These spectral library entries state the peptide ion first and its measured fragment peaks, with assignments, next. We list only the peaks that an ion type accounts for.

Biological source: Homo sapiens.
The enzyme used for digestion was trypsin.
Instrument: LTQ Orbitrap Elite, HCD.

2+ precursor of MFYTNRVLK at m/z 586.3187
<peaks>
120.081;0.10 = Imm-F
129.102;1.00 = y1-H2O
130.086;0.06 = y1-NH3
136.075;0.12 = Imm-Y
147.112;0.09 = y1
251.121;0.54 = a2
260.195;0.03 = y2
279.116;0.13 = b2
407.190;0.02 = b6++
447.263;0.08 = y7++
520.796;0.08 = y8++
535.264;0.04 = int YTNR
629.406;0.06 = y5
712.443;0.02 = y6-H2O
713.424;0.03 = y6-NH3
730.457;0.26 = y6
813.374;0.04 = b6
875.505;0.03 = y7-H2O
876.498;0.07 = y7-NH3
893.519;0.49 = y7
1023.570;0.02 = y8-NH3
1025.520;0.05 = b8
1040.586;0.16 = y8
</peaks>
Assignment confidence: 99%

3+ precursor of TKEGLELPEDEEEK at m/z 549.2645
<peaks>
129.102;0.31 = y1-H2O
130.086;0.06 = y1-NH3
143.118;0.03 = int GL-CO
147.112;0.13 = y1
171.113;0.02 = int GL
187.071;0.04 = int EG
199.108;0.12 = int PE-CO
212.140;0.04 = b2-H2O
215.139;0.02 = int LE-CO
217.082;0.02 = int ED-CO
227.102;0.12 = int PE
230.150;0.09 = b2
243.134;0.06 = int LE
245.077;0.04 = int ED
258.145;0.10 = y2-H2O
259.091;0.04 = int EE
276.155;0.13 = y2
282.144;0.04 = int EGL-H2O
300.155;0.07 = int EGL
329.672;0.05 = b6++
341.181;0.04 = b3-H2O
342.129;0.12 = int PED
356.109;0.03 = int EDE-H2O
356.216;0.02 = int LEL
359.192;0.05 = b3
374.117;0.05 = int EDE
387.187;0.07 = y3-H2O
405.197;0.07 = y3
413.238;0.02 = int GLEL
416.215;0.02 = b4
428.250;0.02 = int KEGL
438.185;0.77 = y7++
471.172;0.13 = int PEDE
494.724;0.03 = y8++
501.305;0.03 = a5
503.161;0.02 = int EDEE
511.289;0.03 = b5-H2O
516.227;0.04 = y4-H2O
529.298;0.11 = b5
534.239;0.13 = y4
600.213;0.16 = int PEDEE
630.341;0.05 = a6
640.330;0.13 = b6-H2O
649.267;0.30 = y5
658.339;0.48 = b6
729.258;0.11 = int PEDEEE
743.429;0.05 = a7
753.412;0.05 = b7-H2O
760.301;0.10 = y6-H2O
761.287;0.03 = y6-NH3
771.424;0.12 = b7
778.310;0.34 = y6
857.350;0.04 = y7-H2O
875.362;1.00 = y7
988.443;0.04 = y8
</peaks>
Assignment confidence: 99%

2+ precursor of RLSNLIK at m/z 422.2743
<peaks>
129.102;0.24 = y1-H2O
130.086;0.32 = y1-NH3
147.113;0.45 = y1
173.128;0.02 = int LS-CO
201.122;0.01 = int LS
242.188;0.02 = y2-H2O
244.164;0.01 = y4++
260.196;0.09 = y2
270.193;0.01 = b2
357.224;0.02 = b3
413.761;0.03 = precursor-NH3++
443.271;0.02 = a4
454.240;0.03 = b4-NH3
471.267;0.74 = b4
556.356;0.51 = a5
567.328;0.05 = b5-NH3
574.353;0.02 = y5
584.351;1.00 = b5
669.441;0.36 = a6
680.408;0.02 = b6-NH3
697.434;0.25 = b6
</peaks>
Assignment confidence: 99%